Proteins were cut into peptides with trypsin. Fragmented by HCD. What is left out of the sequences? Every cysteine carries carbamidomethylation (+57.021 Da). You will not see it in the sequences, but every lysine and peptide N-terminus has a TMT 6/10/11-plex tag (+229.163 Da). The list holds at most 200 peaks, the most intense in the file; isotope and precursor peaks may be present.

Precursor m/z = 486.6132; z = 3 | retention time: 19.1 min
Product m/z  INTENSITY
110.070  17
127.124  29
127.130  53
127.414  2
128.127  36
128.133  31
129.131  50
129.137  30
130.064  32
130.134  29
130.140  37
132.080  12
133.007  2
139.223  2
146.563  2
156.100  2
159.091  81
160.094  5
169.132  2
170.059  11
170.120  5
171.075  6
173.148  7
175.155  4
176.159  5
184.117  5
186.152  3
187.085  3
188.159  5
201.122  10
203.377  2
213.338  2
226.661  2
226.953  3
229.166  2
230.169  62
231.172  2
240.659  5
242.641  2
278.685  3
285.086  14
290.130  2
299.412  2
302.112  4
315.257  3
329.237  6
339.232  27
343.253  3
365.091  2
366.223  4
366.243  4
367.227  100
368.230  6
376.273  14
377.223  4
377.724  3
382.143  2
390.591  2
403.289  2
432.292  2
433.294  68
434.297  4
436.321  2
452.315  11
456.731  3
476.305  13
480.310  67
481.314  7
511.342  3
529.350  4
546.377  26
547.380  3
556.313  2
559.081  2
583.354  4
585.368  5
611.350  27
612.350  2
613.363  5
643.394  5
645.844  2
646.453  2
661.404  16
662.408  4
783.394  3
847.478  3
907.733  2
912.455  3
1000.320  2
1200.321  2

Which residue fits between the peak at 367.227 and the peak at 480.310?
That is a gap of 113.083, so it matches leucine or isoleucine (L/I) (residue mass 113.084).

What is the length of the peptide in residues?
8 amino acid residues.

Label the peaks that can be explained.
imm(H) 110.070, tag reporter 127.124, tag reporter 127.130, tag reporter 128.127, tag reporter 128.133, tag reporter 129.131, tag reporter 129.137, tag reporter 130.134, tag reporter 130.140, imm(W) 159.091, imm(W) M+1 160.094, b1^2+ 184.117, intact tag 230.169, intact tag M+1 231.172, b2^2+ 240.659, int. WD 302.112, a1 339.232, b1 367.227, b1 M+1 368.230, y1 376.273, y2 433.294, y2 M+1 434.297, a2 452.315, b5^2+ 456.731, b2 480.310, b2 M+1 481.314, y3-NH3 529.350, y3 546.377, y3 M+1 547.380, a3 583.354, b3 611.350, b3 M+1 612.350, y4-H2O 643.394, y4 661.404, y4 M+1 662.408, y5 847.478, b5 912.455

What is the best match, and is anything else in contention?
{"HLMWDLGK": 0.99}

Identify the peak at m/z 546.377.
The ion at m/z 546.377 is y3, corresponding to the last 3 residues (LGK), charge 1+.

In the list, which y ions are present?
y1, y2, y3, y4 and y5.

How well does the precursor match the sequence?
Error in ppm: -6.1 (calculated m/z 486.6162).

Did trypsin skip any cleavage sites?
None were missed.